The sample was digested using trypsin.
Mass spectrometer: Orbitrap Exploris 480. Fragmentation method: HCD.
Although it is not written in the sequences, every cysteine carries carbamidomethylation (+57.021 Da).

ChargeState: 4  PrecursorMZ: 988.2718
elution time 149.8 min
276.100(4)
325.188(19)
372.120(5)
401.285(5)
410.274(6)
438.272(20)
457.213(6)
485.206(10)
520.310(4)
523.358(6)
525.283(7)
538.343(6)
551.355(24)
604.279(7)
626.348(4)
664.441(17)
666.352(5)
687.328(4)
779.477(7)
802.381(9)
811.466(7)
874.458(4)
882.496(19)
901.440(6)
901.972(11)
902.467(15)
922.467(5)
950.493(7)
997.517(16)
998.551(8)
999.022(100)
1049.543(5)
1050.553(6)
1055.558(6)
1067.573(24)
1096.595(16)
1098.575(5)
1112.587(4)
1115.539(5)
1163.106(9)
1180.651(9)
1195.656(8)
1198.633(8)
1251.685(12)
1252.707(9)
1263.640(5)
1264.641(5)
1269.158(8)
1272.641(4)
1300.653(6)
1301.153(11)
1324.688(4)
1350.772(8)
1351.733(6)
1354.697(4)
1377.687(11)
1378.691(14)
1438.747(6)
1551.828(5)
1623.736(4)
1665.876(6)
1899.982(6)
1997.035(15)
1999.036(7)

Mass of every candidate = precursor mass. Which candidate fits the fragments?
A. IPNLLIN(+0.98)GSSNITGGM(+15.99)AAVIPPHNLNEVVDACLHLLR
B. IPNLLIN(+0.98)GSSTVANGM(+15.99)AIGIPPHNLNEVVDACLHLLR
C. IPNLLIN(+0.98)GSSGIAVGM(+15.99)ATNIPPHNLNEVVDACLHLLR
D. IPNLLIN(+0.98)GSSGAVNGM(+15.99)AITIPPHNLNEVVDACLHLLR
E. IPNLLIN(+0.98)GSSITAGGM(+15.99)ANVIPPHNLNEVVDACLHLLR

Answer: C
A count of matched b and y ions gives 23 for A, 23 for B, 31 for C, 25 for D and 23 for E.

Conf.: 0.95
Ions assigned: internal GM(+15.99)A (276.100); b3 (325.188); y3 (401.285); a4 (410.274); b4 (438.272); a5 (523.358); y4 (538.343); b5 (551.355); b6 (664.441); y17 3+ (666.352); b7 (779.477); y6 (811.466); y7 (882.496); y15 2+ (901.972); y15 2+ 13C (902.467); y16 2+ (950.493); y8 (997.517); y17 2+ (999.022); b11-NH3 (1050.553); y18 2+ (1055.558); b11 (1067.573); y9 (1096.595); y19 2+ (1112.587); y20 2+ (1163.106); b12 (1180.651); y10 (1195.656); y21 2+ (1198.633); b13 (1251.685); y22-NH3 2+ (1263.640); y23 2+ (1300.653); y23 2+ 13C (1301.153); y11 (1324.688); b14 (1350.772); y12 (1438.747); y13 (1551.828); y14 (1665.876); y16 (1899.982); y17 (1997.035)